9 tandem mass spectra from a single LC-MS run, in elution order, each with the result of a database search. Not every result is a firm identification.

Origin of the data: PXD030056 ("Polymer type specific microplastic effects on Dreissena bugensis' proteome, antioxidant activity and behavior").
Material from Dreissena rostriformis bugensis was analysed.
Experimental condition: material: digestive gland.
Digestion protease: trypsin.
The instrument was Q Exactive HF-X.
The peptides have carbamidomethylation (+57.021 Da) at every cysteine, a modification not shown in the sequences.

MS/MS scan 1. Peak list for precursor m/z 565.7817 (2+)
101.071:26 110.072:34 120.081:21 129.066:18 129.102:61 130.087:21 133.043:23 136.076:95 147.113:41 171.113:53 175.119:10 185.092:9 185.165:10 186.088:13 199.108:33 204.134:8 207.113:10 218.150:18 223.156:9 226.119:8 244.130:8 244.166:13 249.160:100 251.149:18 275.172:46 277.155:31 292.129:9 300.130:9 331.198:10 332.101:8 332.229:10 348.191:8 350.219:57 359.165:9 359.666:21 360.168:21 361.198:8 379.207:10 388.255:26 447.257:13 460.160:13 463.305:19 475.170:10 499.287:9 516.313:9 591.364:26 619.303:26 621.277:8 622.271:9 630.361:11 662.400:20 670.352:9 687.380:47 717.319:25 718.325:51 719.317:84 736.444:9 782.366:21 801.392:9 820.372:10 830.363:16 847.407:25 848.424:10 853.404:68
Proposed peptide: not identified
Observed mass: 1129.549 Da

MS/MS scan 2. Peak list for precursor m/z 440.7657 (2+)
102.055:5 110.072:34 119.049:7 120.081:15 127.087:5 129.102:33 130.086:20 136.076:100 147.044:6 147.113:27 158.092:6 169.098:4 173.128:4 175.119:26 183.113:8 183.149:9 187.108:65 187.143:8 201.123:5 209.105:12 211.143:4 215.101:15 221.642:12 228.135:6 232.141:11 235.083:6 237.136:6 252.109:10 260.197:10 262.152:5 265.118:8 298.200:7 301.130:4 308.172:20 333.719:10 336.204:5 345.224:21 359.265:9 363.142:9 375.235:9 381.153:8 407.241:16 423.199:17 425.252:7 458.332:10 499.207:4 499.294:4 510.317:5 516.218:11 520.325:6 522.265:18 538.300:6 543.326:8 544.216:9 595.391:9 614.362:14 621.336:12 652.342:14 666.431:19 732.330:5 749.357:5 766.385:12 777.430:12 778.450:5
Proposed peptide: no peptide assigned
Observed mass: 879.517 Da

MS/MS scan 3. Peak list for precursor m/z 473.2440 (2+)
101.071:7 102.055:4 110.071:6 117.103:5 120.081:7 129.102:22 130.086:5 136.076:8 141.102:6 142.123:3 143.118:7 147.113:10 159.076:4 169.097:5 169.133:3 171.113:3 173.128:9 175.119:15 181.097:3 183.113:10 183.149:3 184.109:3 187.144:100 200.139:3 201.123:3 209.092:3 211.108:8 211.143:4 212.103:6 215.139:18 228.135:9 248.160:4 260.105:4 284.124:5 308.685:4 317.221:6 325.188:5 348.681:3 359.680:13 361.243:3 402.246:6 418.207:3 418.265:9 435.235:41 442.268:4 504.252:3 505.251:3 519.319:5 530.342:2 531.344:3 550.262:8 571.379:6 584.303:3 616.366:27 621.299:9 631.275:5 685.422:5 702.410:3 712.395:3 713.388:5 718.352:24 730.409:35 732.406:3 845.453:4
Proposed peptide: LNPADPYR
Confidence: 0.85
Close rivals: none of these (confidence 0.15)
Modifications: none | Theoretical neutral mass: 944.4716 Da | Mass error: +2.0 ppm | Share of listed intensity explained: 27% | Observed mass: 944.473 Da | Residues the ladder does not order: L1-N2, P6-Y7
Matched peaks: 435.24 is y3, 718.35 is y6, 175.12 is y1, 359.68 is y6++, 228.14 is b2, 621.30 is y5, 136.08 is imm(Y), 211.11 is b2-NH3, 550.26 is y4, 284.12 is int(PAD), 325.19 is b3, 200.14 is a2, 418.21 is y3-NH3

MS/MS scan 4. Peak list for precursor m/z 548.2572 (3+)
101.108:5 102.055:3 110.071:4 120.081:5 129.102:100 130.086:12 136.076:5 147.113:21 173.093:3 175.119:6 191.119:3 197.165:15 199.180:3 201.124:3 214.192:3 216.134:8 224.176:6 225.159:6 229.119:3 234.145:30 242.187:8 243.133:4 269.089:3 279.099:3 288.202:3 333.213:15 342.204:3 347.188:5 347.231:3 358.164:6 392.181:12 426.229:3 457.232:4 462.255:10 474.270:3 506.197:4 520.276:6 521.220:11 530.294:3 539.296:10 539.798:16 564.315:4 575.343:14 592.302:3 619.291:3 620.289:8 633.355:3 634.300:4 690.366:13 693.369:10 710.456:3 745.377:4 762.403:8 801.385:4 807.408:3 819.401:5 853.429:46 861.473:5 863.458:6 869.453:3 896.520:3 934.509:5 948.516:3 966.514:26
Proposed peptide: no reliable match
Observed mass: 1641.750 Da
Several fragments fit a peptide of similar m/z: KLYDIEVSK (2+), giving 147.11 is y1, 234.15 is y2, 242.19 is b2, 333.21 is y3, 462.26 is y4, 520.28 is b4, 575.34 is y5, 690.37 is y6, 762.40 is b6, 853.43 is y7, 861.47 is b7, 966.51 is y8

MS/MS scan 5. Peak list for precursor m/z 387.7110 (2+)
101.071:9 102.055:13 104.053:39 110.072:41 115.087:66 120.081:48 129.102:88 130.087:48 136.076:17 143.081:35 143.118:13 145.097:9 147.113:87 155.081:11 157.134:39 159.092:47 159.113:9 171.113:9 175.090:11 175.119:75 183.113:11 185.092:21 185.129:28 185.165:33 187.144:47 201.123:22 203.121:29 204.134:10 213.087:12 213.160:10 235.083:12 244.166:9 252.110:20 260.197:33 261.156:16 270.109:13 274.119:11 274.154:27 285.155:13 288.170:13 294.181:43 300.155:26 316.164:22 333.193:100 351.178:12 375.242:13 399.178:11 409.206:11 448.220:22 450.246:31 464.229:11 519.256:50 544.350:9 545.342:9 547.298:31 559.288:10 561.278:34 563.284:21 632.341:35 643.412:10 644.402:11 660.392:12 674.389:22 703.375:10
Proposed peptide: AALADWK
Confidence: 0.95
Modifications: none | Theoretical neutral mass: 773.4072 Da | Mass error: +0.3 ppm | Share of listed intensity explained: 38% | Observed mass: 773.407 Da | Residues the ladder does not order: none
Matched peaks: 333.19 is y2, 129.10 is y1-H2O, 147.11 is y1, 115.09 is a2, 519.26 is y4, 130.09 is y1-NH3, 159.09 is imm(W), 632.34 is y5, 143.08 is b2, 300.16 is int(LAD), 316.16 is y2-NH3, 448.22 is y3, 703.38 is y6

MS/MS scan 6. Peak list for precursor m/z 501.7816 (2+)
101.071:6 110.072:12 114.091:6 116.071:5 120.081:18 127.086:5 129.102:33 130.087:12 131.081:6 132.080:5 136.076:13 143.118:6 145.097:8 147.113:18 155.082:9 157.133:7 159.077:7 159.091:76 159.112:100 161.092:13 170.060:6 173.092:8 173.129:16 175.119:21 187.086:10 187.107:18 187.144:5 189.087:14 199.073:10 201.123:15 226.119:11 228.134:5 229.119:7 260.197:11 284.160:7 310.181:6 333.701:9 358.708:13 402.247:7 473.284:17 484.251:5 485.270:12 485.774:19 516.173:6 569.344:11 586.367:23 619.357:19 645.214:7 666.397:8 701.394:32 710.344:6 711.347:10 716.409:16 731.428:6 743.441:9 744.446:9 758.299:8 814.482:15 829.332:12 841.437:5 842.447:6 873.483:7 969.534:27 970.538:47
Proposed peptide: no reliable match
Observed mass: 1001.549 Da

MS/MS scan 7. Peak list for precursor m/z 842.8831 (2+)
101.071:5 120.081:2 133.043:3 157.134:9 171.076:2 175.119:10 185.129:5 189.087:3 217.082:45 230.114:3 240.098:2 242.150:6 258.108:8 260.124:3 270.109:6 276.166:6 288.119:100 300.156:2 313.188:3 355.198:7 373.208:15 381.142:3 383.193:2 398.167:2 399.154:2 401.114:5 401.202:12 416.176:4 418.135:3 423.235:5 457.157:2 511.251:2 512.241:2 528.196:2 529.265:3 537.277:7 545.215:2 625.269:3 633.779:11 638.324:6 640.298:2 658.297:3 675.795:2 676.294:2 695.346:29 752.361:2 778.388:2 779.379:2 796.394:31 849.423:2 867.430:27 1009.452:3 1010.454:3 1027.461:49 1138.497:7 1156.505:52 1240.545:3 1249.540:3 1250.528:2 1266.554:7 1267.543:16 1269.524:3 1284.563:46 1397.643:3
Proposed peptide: no peptide assigned
Observed mass: 1683.752 Da

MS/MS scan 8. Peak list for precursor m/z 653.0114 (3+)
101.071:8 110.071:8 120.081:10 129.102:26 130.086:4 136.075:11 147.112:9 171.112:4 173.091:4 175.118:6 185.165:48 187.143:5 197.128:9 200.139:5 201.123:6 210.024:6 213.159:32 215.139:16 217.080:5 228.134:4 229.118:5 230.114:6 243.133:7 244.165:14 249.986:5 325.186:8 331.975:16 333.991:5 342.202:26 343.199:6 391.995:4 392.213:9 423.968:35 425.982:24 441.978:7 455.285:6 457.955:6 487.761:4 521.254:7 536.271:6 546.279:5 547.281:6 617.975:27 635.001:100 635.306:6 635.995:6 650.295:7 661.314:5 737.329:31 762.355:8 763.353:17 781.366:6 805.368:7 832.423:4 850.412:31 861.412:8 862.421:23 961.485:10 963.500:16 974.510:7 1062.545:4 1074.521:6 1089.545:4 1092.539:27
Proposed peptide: no reliable match
Observed mass: 1956.012 Da

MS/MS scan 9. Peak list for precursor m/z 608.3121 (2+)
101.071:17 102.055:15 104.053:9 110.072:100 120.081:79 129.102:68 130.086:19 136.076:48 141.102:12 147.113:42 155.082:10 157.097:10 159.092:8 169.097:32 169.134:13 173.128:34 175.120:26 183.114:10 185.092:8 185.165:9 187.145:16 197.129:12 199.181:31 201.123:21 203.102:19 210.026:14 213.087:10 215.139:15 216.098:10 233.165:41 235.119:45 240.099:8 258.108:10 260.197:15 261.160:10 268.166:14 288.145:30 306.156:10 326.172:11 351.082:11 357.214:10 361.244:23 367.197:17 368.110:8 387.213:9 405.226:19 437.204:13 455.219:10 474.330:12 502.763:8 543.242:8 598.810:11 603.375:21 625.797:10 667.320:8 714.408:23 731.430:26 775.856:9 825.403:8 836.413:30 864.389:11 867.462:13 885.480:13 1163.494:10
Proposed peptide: none found
Observed mass: 1214.610 Da